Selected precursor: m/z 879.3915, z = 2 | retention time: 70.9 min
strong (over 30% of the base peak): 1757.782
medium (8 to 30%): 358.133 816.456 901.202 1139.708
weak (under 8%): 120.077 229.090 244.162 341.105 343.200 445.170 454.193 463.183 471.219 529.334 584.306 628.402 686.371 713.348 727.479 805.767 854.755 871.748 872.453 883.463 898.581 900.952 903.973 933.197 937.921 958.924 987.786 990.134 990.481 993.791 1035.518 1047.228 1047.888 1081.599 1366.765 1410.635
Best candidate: EAFDMEYWPLEEAK
Match confidence: 90%
Modified residues: none | Calculated monoisotopic mass: 1756.7654 Da | Precursor error: +1.7 ppm | Explained intensity: 53% | Backbone bonds with an ion: 5 of 13 | Taxon: Cuniculiplasma divulgatum | Residues whose order the peaks leave open: E1-F3, M5-E6, P9-K14
Assigned peaks:
686.371: y6
872.453: y7
1035.518: y8
1410.635: y11
463.183: b4
445.170: b4-H2O
1757.782: p

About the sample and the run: Taxonomy: Cuniculiplasma divulgatum. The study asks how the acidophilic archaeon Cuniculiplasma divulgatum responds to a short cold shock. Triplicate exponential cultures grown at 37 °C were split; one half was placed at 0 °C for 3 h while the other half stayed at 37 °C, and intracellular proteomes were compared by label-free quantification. Enzyme used for proteolysis: trypsin.